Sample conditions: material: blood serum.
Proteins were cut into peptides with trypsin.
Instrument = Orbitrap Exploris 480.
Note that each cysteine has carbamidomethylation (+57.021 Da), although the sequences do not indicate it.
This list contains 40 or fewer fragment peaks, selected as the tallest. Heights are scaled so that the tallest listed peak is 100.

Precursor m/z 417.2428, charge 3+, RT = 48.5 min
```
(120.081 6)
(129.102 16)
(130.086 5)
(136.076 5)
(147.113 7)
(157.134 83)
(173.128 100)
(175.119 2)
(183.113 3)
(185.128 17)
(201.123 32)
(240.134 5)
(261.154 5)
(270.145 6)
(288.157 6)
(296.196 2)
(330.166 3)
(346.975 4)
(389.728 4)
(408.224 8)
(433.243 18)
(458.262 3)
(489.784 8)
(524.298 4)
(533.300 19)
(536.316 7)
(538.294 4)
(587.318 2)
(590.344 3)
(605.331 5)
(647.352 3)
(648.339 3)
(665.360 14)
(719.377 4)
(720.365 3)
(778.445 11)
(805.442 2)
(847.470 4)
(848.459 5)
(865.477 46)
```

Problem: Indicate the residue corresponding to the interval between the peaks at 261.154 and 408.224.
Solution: A gap of 147.070 fits phenylalanine (F), residue mass 147.068.

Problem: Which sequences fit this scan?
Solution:
1. ALSLSLEKFNK (confident, 99%)

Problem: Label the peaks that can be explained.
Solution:
- y1, 147.11
- y2, 261.15
- y3, 408.22
- y4, 536.32
- y5, 665.36
- y6, 778.45
- y6^2+, 389.73
- y7, 865.48
- y7^2+, 433.24
- y8^2+, 489.78
- y9^2+, 533.30
- b2, 185.13
- y1-H2O, 129.10
- y1-NH3, 130.09
- y5-H2O, 647.35
- y5-NH3, 648.34
- y7-H2O, 847.47
- y7-NH3, 848.46
- y9-H2O^2+, 524.30
- a2, 157.13
- int LS-CO, 173.13
- int LS-H2O, 183.11
- int LS, 201.12
- int SLS-H2O, 270.15
- int SLS, 288.16
- int SLE, 330.17
- int SLEK, 458.26
- immonium F, 120.08

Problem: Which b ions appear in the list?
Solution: b2.

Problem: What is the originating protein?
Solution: Cystatin fetuin-B-type domain-containing protein (A0A8P4G3X5), residues 166 to 176.